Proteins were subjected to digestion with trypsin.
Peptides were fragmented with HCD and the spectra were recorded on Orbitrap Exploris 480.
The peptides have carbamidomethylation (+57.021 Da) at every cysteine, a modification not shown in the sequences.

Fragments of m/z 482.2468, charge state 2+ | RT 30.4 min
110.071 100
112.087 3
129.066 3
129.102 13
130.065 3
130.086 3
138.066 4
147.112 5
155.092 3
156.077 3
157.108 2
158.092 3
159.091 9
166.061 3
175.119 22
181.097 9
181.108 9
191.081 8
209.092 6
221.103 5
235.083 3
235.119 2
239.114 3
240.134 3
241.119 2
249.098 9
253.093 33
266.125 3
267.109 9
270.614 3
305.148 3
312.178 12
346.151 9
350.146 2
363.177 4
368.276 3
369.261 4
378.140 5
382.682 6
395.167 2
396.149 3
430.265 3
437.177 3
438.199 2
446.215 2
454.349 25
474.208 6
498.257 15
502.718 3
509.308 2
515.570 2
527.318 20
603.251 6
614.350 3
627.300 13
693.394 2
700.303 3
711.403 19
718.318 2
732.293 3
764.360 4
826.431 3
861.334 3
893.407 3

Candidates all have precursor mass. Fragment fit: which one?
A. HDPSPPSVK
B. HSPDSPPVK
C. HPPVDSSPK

A, i.e. HDPSPPSVK.

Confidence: almost certain
Assignments: immonium H (110.071), y1-H2O (129.102), y1-NH3 (130.086), y1 (147.112), b2-H2O (235.083), b2 (253.093), b3 (350.146), y4 (430.265), b4 (437.177), y5-H2O (509.308), y5 (527.318), y6 (614.350), y7-H2O (693.394), b7-H2O (700.303), y7 (711.403), b7 (718.318), y8 (826.431)